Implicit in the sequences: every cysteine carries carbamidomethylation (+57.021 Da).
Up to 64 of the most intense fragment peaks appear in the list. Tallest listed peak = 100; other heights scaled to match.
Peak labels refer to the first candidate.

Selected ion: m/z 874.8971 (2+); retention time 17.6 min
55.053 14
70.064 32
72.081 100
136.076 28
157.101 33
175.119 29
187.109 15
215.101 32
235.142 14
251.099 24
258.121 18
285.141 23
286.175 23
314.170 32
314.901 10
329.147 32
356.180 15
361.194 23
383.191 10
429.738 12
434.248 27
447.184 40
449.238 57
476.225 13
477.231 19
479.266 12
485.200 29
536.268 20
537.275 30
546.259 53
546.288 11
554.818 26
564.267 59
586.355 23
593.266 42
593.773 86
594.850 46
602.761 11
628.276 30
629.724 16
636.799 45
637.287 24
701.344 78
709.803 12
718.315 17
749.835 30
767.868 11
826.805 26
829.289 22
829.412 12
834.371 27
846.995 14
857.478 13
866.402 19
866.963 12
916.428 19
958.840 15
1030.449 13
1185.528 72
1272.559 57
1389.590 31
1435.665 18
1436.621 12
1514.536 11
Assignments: y1+ +R (175.119) | y2+ +W (361.194) | y3+ +D (476.225) | y5+ +PQ (701.344) | y7+ +SQ (916.428) | y10+ +PGD (1185.528) | y10++ (593.266) | y11+ +S (1272.559) | y12++ +Y (718.315) | b2+ +VD (215.101) | b3+ +V (314.170) | b4+ +Y (477.231) | b5+ +S (564.267) | y11-NH3++ (628.276) | y12-NH3++ (709.803) | b5-H2O+ (546.259) | b10-H2O+ (1030.449) | a2+ (187.109) | a3+ (286.175) | a4+ (449.238) | a5+ (536.268) | PGDSQ internal (485.200) | immonium P (70.064) | immonium V (72.081) | immonium Y (136.076)
Assignment: VDVYSPGDSQPQDWR
Estimated confidence: 99%
Precursor mass error: -0.3 ppm; Share of listed intensity explained: 51%; Protein match: A-kinase anchoring protein 3 (AKAP3, A0A3Q2HIA1); Location: 24-38; Neutral mass: 1747.780 Da; Stretches of unproven order: V1-D2, P6-D8, S9-Q10, P11-Q12

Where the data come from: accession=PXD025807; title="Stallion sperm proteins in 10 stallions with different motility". Sample from Equus caballus. Recorded for this sample: material: spermatozoa; method: reversed-phase UHPLC, positive ESI, Q-TOF, auto MS/MS, label-free. Proteins were subjected to digestion with trypsin. The spectra were recorded with CID fragmentation.